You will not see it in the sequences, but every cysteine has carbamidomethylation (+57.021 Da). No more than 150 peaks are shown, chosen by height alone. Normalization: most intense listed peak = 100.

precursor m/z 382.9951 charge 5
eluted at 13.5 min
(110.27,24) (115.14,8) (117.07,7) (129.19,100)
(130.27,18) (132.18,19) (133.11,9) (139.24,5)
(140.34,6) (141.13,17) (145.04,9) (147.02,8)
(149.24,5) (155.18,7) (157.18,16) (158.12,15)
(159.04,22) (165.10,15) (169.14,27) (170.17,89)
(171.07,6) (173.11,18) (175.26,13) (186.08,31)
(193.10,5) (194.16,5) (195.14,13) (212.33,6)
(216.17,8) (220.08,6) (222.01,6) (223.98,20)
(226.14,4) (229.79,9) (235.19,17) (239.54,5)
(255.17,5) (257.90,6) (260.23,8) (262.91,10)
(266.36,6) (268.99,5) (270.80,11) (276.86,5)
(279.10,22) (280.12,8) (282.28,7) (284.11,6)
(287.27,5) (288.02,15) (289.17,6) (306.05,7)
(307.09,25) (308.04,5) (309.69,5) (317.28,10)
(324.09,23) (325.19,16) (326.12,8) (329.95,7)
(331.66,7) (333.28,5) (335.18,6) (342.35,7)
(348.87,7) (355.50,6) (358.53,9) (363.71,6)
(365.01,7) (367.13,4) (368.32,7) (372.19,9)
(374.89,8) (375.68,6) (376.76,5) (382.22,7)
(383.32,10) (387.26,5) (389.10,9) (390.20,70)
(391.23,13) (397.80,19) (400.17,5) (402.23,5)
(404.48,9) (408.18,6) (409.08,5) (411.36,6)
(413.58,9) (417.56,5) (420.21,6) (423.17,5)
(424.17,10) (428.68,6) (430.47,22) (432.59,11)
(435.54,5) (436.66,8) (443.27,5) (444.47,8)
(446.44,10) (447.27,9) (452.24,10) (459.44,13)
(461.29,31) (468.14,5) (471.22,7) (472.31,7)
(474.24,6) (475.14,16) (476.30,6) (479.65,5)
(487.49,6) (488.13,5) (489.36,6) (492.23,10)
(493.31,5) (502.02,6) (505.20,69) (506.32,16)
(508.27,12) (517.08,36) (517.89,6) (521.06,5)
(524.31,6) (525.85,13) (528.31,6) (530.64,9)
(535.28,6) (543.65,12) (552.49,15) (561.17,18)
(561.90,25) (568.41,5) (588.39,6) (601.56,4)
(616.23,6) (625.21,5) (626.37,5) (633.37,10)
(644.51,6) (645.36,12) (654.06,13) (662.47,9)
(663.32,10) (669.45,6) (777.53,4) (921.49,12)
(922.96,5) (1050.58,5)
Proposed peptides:
1. WHPAIGKAEGSGSKDGGTR, almost certain
Backbone bonds with an ion: 13 of 18
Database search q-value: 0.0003
Neutral mass: 1909.939 Da
Ions assigned: 390.20 = y(4); 505.20 = y(5); 461.29 = y(10)^2; 324.09 = b(2); 159.04 = immonium W; 561.17 = y(12)^2; 506.32 = y(5)+i; 525.85 = y(11)^2; 654.06 = y(14)^2; 391.23 = y(4)+i; 175.26 = y(1); 921.49 = y(10); 432.59 = y(9)^2; 633.37 = y(6); 317.28 = y(6)^2; 492.23 = b(4); 372.19 = y(4)-H2O; 662.47 = b(6); 1050.58 = y(11); 333.28 = y(3)

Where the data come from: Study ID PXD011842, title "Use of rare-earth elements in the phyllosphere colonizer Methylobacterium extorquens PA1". The sample was prepared from Methylorubrum extorquens PA1. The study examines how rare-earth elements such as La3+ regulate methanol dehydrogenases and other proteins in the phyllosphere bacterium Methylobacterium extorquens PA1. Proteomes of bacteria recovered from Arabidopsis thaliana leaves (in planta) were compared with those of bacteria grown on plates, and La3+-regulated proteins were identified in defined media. Recorded for this sample: strain: PA1; material: bacterial cells. Proteins were subjected to digestion with trypsin. Run on Orbitrap Fusion, fragmented with HCD. Low-resolution MS/MS; allow 0.5 m/z on fragment masses.